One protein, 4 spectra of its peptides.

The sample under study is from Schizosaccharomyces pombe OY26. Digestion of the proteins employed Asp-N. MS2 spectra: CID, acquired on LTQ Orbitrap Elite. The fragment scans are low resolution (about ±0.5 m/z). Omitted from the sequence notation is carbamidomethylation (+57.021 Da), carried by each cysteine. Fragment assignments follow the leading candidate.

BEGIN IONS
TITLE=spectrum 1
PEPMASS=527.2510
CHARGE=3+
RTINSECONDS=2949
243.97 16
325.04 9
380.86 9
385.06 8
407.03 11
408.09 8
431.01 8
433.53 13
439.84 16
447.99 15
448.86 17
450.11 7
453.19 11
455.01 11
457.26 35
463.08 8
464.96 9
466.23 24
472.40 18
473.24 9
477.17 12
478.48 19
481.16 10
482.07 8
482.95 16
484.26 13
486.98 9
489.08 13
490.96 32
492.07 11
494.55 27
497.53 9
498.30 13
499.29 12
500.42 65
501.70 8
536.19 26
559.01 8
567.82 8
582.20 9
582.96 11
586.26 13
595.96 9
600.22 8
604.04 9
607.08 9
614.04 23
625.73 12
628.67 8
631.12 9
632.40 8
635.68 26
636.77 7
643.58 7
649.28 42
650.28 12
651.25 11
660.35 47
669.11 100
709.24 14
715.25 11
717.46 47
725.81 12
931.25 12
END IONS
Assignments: 536.19 y4 | 649.28 y5 | 433.53 y7^2 | 490.96 y8^2 | 669.11 y11^2 | 243.97 b2 | 600.22 b5 | 715.25 b6 | 931.25 b8 | 466.23 b8^2 | 643.58 b11^2 | 717.46 b12^2 | 582.20 b5-H2O | 457.26 b8-H2O^2 | 650.28 y5 13C
Candidate: DQSRLDSELKNM(ox)Q - high, 99%

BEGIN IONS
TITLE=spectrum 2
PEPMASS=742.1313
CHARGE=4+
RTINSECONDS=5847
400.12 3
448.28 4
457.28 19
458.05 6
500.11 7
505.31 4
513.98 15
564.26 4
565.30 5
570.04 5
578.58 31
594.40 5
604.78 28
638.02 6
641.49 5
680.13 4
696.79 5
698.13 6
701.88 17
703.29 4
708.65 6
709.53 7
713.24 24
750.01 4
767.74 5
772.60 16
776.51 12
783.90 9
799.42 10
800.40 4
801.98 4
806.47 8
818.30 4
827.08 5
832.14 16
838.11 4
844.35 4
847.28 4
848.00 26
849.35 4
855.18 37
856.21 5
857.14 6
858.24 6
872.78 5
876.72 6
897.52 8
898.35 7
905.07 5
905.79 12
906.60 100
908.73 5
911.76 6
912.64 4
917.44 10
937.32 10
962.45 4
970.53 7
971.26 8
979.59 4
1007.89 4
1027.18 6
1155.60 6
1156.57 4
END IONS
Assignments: 905.79 y14^2 | 604.78 y14^3 | 970.53 y15^2 | 1027.18 y16^2 | 917.44 y22^3 | 799.42 b7 | 457.28 b8^2 | 513.98 b9^2 | 1155.60 b10 | 578.58 b10^2 | 800.40 b7 13C | 1156.57 b10 13C
Candidate: DTSTRTHNLEPYFESFINNLRRRV - high, 99%

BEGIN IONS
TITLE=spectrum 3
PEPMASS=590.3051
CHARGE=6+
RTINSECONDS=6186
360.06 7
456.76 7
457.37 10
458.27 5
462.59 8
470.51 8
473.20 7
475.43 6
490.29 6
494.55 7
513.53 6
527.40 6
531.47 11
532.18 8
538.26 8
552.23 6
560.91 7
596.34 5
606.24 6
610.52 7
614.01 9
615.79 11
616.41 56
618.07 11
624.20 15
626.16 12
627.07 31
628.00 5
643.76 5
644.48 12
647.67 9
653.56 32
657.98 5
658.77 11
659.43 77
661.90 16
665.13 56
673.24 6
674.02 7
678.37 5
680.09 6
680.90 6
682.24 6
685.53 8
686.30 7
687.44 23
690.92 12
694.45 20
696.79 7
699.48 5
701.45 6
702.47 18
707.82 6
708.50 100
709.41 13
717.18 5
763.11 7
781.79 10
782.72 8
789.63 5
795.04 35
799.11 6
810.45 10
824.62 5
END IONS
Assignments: 475.43 y4 | 616.41 y15^3 | 659.43 y16^3 | 795.04 y19^3 | 627.07 b11^2 | 781.79 b13^2 | 457.37 b8^2 or y4-H2O | 708.50 b12^2 or y17^3
Candidate: DTSTRTHNLEPYFESFINNLRRRVDQLKS - high, 99%

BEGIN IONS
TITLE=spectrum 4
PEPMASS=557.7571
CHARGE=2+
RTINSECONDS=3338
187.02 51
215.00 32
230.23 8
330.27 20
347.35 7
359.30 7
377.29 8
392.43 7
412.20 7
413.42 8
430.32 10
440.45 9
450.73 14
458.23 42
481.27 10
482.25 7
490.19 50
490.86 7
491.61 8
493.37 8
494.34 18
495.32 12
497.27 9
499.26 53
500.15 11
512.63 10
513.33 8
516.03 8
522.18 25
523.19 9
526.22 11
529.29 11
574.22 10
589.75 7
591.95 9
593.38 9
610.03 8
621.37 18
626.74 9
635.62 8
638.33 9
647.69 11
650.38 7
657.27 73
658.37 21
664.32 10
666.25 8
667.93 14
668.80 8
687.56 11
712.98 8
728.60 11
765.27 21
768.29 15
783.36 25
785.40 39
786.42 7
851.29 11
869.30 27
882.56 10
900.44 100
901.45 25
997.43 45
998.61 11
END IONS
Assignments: 347.35 y3 | 494.34 y4 | 657.27 y5 | 785.40 y7 | 900.44 y8 | 450.73 y8^2 | 215.00 b2 | 458.23 b5 | 621.37 b6 | 768.29 b7 | 869.30 b8 | 997.43 b9 | 499.26 b9^2 | 851.29 b8-H2O | 187.02 a2 | 359.30 a4 | 330.27 b3 or y3-NH3 | 658.37 y5 13C | 786.42 y7 13C | 901.45 y8 13C | 998.61 b9 13C
Candidate: DVDGAYM(ox)TKV - high, 99%

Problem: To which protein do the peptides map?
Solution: Keratin, type II cytoskeletal 1 (KRT1, P04264, Homo sapiens).

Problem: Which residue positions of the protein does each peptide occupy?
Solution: DTSTRTHNLEPYFESFINNLRRRV (219-242), DTSTRTHNLEPYFESFINNLRRRVDQLKS (219-247), DQSRLDSELKNMQ (248-260), DVDGAYMTKV (290-299).

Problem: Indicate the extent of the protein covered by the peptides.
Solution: The covered part amounts to 52 of 644 residues (8%).